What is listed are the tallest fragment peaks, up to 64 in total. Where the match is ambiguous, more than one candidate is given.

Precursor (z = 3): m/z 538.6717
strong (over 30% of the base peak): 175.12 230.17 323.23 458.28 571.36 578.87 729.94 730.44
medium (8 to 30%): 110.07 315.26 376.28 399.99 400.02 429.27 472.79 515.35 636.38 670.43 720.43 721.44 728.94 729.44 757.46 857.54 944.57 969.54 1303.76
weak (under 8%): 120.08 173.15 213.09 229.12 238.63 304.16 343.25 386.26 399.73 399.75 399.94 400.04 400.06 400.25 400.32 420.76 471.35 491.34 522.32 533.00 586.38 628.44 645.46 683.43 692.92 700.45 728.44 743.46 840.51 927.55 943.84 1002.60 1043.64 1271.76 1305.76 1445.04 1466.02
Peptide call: (+229.16)-LDLVSPDLK(+229.16)R [99%]
Chemical formula: C67[13C]8H130N16[15N]2O20
Error: +0.9 ppm
Explained intensity: 66%
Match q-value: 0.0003
From protein: Microtubule-actin crosslinking factor 1 (Macf1, M9MMM9)
Measured neutral mass: 1612.993 Da
Residues the ladder does not order: P6-D7, L8-K9
Assigned peaks:
* 323.23 = y3^2
* 230.17 = intact tag
* 458.28 = b2
* 175.12 = y1
* 571.36 = b3
* 578.87 = y8^2
* 670.43 = b4
* 969.54 = b7
* 757.46 = b5
* 636.38 = y9^2
* 429.27 = y5^2
* 944.57 = y6
* 315.26 = a1
* 472.79 = y6^2
* 515.35 = y2-NH3
* 857.54 = y5
* 645.46 = y3
* 343.25 = b1
* 229.12 = internal DL
* 522.32 = y7^2
* 213.09 = internal PD
* 471.35 = internal LK(+229.16)
* 420.76 = y5-NH3^2
* 628.44 = y3-NH3
* 683.43 = internal PDLK(+229.16)
* 743.46 = y4-NH3
* 927.55 = y6-NH3
* 1271.76 = y9
* 586.38 = internal DLK(+229.16)
* 1043.64 = y7
* 840.51 = y5-NH3

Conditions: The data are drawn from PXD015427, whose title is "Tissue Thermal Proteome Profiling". The biological source of the sample is Rattus norvegicus. The peptides come from proteins digested with trypsin. Mass spectrometer: Q Exactive. Fragmentation method: HCD.